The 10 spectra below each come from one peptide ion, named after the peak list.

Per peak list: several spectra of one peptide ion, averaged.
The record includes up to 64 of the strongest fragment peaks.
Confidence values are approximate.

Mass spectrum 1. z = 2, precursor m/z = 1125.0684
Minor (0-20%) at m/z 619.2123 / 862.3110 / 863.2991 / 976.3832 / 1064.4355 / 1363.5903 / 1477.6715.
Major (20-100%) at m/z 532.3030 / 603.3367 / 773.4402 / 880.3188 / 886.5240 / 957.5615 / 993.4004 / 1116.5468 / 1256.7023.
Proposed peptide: SGETEDNFIADLAIGLASGQIK
Estimated confidence: 90%
Chemical formula: C97H157N25O36
What each peak is: 532.30 y5+, 603.34 y6+, 619.21 b6+, 773.44 y8+, 862.31 b8-H2O+, 863.30 b8-NH3+, 880.32 b8+, 886.52 y9+, 957.56 y10+, 976.38 b9-NH3+, 993.40 b9+, 1064.44 b10+, 1116.55 precursor-NH3++, 1256.70 y13+, 1363.59 b13+

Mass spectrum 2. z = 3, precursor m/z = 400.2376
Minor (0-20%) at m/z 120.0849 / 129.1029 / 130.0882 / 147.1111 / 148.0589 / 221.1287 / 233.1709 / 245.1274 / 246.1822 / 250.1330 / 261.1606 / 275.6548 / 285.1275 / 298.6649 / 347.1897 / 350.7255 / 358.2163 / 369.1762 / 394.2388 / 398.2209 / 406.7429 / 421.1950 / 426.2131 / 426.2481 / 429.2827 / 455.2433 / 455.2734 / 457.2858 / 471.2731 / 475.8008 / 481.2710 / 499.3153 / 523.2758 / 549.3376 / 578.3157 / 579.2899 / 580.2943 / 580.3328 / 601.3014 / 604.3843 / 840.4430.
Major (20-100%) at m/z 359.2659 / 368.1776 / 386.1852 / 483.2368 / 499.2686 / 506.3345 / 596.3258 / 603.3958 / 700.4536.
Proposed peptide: TFHLPPFLVK
Estimated confidence: 99%
Chemical formula: C61H91N13O12
What each peak is: 129.10 y1-H2O+, 130.09 y1-NH3+, 147.11 y1+, 221.13 a2+, 245.13 internal-PF, 246.18 y2+, 250.13 b4++, 261.16 internal-FL, 298.66 b5++, 347.19 b6++, 350.73 y6++, 358.22 internal-PFL, 359.27 y3+, 368.18 b3-H2O+, 369.18 b3-H2O+ M+1, 386.19 b3+, 394.24 precursor-H2O+++, 398.22 internal-FHL, 455.27 internal-LPPF, 457.29 internal-PFLV, 471.27 a4+, 475.80 y8++, 481.27 b4-H2O+, 499.27 b4+, 506.33 y4+, 549.34 y9++, 578.32 b5-H2O+, 596.33 b5+, 603.40 y5+, 700.45 y6+, 840.44 b7+

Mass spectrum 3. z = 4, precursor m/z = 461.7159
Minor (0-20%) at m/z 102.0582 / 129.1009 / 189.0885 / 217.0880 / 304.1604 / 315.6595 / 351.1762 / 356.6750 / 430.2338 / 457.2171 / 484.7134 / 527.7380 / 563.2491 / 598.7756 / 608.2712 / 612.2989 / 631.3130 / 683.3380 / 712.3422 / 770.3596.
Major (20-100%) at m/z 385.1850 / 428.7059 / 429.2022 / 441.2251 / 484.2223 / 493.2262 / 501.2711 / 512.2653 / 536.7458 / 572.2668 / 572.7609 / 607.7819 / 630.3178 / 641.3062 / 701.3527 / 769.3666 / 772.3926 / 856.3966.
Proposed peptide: TKEAAEAASESGAEAHER
Estimated confidence: 99%
Chemical formula: C73H118N24O32
What each peak is: 102.06 Imm-E, 189.09 internal-SE-CO, 217.09 internal-SE, 304.16 y2+, 315.66 b6++, 351.18 b7++, 356.68 y6++, 385.19 y7++, 428.71 y8++, 429.20 y8++ M+1, 430.23 b4+, 441.23 y3+, 457.22 precursor-H2O++++, 484.22 y9-H2O++, 484.71 y9-NH3++, 493.23 y9++, 501.27 b5+, 512.27 y4+, 527.74 y10-H2O++, 536.75 y10++, 563.25 y11-H2O++, 572.27 y11++, 572.76 y11++ M+1, 598.78 y12-H2O++, 607.78 y12++, 612.30 b6-H2O+, 630.32 b6+, 631.31 b6+ M+1, 641.31 y5+, 683.34 b7-H2O+, 701.35 b7+, 712.34 y6+, 769.37 y7+, 770.36 y7+ M+1, 772.39 b8+, 856.40 y8+

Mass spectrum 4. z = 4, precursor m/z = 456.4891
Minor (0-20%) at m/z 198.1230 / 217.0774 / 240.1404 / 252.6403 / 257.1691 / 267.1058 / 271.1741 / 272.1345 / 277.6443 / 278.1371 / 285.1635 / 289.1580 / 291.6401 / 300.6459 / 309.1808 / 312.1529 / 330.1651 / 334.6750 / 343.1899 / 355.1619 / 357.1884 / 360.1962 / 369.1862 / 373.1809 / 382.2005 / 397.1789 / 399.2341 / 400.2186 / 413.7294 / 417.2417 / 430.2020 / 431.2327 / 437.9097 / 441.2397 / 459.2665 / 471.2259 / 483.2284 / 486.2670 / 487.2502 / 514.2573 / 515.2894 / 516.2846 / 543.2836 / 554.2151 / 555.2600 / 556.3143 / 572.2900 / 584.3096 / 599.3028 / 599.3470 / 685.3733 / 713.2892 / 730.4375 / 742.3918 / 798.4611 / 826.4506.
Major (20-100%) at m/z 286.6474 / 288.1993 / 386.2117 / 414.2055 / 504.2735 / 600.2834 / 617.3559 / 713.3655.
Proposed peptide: SGKPAADFGIHGLWPNR
Estimated confidence: 90%
Chemical formula: C83H123N25O22
What each peak is: 272.13 y2-NH3+, 278.14 y4-NH3++, 286.65 y4++, 289.16 y2+, 334.68 y5-NH3++, 343.19 y5++, 369.19 y3-NH3+, 386.21 y3+, 441.24 b5+, 555.26 y4-NH3+, 572.29 y4+, 685.37 y5+, 742.39 y6+

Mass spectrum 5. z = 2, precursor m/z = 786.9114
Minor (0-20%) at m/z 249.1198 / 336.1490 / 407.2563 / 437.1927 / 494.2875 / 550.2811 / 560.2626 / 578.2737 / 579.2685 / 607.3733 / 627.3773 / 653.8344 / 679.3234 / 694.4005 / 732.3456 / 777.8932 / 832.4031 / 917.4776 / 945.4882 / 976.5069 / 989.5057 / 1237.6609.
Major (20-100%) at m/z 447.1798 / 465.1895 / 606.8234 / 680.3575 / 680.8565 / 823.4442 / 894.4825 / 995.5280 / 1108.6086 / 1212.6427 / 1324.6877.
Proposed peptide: TFSEITAESLSIFK
Estimated confidence: 99%
Chemical formula: C72H113N15O24
What each peak is: 249.12 b2+, 336.15 b3+, 407.26 y3+, 437.19 a4+, 447.18 b4-H2O+, 465.19 b4+, 494.29 y4+, 550.28 a5+, 560.26 b5-H2O+, 578.27 b5+, 579.27 b5+ M+1, 607.37 y5+, 653.83 y12-H2O++, 679.32 b6+, 694.40 y6+, 732.35 b7-H2O+, 777.89 precursor-H2O++, 823.44 y7+, 894.48 y8+, 995.53 y9+, 1108.61 y10+, 1237.66 y11+, 1324.69 y12+

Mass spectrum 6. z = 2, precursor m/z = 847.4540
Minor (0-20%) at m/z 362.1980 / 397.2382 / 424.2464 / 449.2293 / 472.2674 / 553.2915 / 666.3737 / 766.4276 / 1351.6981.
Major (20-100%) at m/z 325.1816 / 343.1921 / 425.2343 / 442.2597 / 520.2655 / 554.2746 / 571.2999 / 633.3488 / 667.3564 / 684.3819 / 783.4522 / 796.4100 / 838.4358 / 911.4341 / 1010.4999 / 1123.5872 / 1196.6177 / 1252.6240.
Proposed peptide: QTLVELVDYIASASGK
Estimated confidence: 99%
Chemical formula: C75H124N18O26
What each peak is: 325.18 b3-H2O+, 343.19 b3+, 362.20 y4+, 424.25 b4-H2O+, 425.23 b4-NH3+, 442.26 b4+, 449.23 y5+, 520.27 y6+, 553.29 b5-H2O+, 554.27 b5-NH3+, 571.30 b5+, 633.35 y7+, 666.37 b6-H2O+, 667.36 b6-NH3+, 684.38 b6+, 766.43 b7-NH3+, 783.45 b7+, 796.41 y8+, 838.44 precursor-H2O++, 911.43 y9+, 1010.50 y10+, 1123.59 y11+, 1252.62 y12+, 1351.70 y13+

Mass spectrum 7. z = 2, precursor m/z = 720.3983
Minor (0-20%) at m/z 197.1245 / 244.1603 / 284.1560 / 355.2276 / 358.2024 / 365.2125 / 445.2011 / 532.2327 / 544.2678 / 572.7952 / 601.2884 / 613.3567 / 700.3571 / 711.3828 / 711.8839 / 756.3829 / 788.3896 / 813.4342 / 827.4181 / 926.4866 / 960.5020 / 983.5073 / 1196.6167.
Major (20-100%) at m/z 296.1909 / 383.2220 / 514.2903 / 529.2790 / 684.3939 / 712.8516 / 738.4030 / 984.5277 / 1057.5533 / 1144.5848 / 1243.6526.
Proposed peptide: PVVSPFEAVGVNPK
Estimated confidence: 99%
Chemical formula: C67H106N16O19
What each peak is: 197.12 b2+, 244.16 y2+, 284.16 internal-VSP, 296.19 b3+, 355.23 a4+, 358.20 y3+, 365.21 b4-H2O+, 383.22 b4+, 445.20 internal-PFEA, 514.29 y5+, 529.28 y10++, 544.27 internal-PFEAV, 572.80 y11++, 601.29 internal-PFEAVG, 613.36 y6+, 684.39 y7+, 711.38 precursor-H2O++, 711.88 precursor-H2O++ M+1, 756.38 b7+, 813.43 y8+, 827.42 b8+, 926.49 b9+, 960.50 y9+, 983.51 b10+, 1057.55 y10+, 1144.58 y11+, 1196.62 b12+, 1243.65 y12+

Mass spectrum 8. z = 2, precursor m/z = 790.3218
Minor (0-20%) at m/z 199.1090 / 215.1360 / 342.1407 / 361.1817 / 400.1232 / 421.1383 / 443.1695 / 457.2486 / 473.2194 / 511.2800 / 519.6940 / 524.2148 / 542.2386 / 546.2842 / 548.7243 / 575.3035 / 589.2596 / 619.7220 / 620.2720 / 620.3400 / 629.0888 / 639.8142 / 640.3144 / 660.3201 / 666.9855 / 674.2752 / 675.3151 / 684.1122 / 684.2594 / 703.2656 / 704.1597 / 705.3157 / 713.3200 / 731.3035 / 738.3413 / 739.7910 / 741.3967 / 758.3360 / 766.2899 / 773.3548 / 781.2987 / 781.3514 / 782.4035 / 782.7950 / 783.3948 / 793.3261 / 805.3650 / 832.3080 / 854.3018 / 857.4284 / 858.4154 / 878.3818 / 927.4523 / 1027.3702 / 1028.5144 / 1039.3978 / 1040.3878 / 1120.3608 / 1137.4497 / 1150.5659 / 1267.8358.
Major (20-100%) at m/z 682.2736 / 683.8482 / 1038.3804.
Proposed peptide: TDPEVC[Carbamidomethyl]EEC[Carbamidomethyl]VGER
Estimated confidence: 99%
Chemical formula: C61H98N18O27S2
What each peak is: 361.18 y3+, 443.17 b4+, 519.69 y8++, 542.24 b5+, 620.27 y5+, 682.27 y11++, 684.26 b6-H2O+, 731.30 y6-H2O+, 739.79 y12++, 781.30 precursor-H2O++, 1038.38 y8+, 1039.40 y8+ M+1, 1040.39 y8+ M+2, 1137.45 y9+

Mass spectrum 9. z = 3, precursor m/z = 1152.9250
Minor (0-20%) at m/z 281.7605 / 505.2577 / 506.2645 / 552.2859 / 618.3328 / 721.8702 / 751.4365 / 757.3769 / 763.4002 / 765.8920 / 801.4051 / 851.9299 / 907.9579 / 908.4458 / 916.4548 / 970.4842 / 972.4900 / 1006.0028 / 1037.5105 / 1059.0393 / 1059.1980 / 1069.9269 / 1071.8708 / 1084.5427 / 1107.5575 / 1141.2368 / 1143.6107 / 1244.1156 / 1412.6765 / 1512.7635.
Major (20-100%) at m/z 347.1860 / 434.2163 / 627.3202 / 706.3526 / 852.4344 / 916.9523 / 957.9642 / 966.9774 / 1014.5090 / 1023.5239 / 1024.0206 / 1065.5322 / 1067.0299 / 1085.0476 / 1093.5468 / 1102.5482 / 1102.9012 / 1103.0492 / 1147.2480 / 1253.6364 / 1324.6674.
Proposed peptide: RPVVLADGTYATQSAATETISAPSVAHGSLASTLN
Estimated confidence: 90%
Chemical formula: C148H242N42O53
What each peak is: 347.19 y3+, 434.22 y4+, 505.26 y5+, 618.33 y6+, 627.32 y13++, 706.35 y15++, 721.87 b14-NH3++, 751.44 b7+, 757.38 b15-NH3++, 765.89 b15++, 801.41 b16++, 851.93 b17++, 852.43 b17++ M+1, 907.96 b18-NH3++, 908.45 b18-NH3++ M+1, 916.45 b18++, 916.95 b18++ M+1, 957.96 b19-H2O++, 966.98 b19++, 970.48 y10+, 1014.51 b20-H2O++, 1023.52 b20++, 1024.02 b20++ M+1, 1067.03 b21++, 1093.55 b22-H2O++, 1102.55 b22++, 1103.05 b22++ M+1, 1143.61 b11+, 1147.25 precursor-NH3+++, 1244.12 b25++, 1253.64 y13+, 1324.67 y14+, 1512.76 b15-H2O+

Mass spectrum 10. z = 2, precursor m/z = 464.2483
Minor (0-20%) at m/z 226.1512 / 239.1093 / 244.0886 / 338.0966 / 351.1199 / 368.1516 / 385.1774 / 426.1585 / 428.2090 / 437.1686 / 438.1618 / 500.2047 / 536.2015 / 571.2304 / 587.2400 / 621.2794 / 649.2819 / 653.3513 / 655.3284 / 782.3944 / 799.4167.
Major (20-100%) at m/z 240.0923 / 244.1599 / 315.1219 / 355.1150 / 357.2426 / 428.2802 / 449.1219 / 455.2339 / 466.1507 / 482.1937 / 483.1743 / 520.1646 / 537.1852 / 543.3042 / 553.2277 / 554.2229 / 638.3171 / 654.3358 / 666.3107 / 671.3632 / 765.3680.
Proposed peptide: QQQDALPK
Estimated confidence: 99%
Chemical formula: C39H66N12O14
What each peak is: 226.15 y2-H2O+, 239.11 b2-H2O+, 240.09 b2-NH3+, 244.09 internal-QD, 244.16 y2+, 315.12 internal-QDA, 357.24 y3+, 368.15 b3-NH3+, 385.18 b3+, 428.21 internal-QDAL, 428.28 y4+, 455.23 precursor-H2O++, 482.19 b4-H2O+, 483.17 b4-NH3+, 500.20 b4+, 543.30 y5+, 553.23 b5-H2O+, 554.22 b5-H2O+ M+1, 571.23 b5+, 653.35 y6-H2O+, 654.34 y6-NH3+, 655.33 y6-NH3+ M+1, 666.31 b6-H2O+, 671.36 y6+, 782.39 y7-NH3+, 799.42 y7+

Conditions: Sample source (organism): Zea mays. Fragmentation = CID.